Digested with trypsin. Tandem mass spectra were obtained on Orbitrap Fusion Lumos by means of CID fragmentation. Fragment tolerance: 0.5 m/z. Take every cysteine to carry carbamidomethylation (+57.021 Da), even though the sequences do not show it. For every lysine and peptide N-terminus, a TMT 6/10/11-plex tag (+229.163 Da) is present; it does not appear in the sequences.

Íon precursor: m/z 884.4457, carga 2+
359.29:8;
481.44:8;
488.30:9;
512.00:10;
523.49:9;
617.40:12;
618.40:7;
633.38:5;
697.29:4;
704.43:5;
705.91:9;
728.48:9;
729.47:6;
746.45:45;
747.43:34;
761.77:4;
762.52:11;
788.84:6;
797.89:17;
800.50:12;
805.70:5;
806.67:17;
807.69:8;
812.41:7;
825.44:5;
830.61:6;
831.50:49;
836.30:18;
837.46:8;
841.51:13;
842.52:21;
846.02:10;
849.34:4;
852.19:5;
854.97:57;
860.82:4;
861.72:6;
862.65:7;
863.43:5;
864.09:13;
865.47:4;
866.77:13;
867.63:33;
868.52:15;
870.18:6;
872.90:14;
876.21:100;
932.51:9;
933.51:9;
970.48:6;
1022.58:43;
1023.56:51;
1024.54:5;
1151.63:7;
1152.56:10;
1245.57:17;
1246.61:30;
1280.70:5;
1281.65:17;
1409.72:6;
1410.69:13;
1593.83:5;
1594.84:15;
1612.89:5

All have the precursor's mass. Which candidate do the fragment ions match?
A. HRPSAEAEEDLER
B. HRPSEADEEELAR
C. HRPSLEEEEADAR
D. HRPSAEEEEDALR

Candidate B.

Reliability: secure
Fragment ions:
y3 359.29
y4 488.30
b7^2 512.00
b2 523.49
y5 617.40
y6-H2O 728.48
y6 746.45
y8 932.51
b7 1022.58
b8 1151.63
y11 1245.57
b9 1280.70
b10 1409.72
b12 1593.83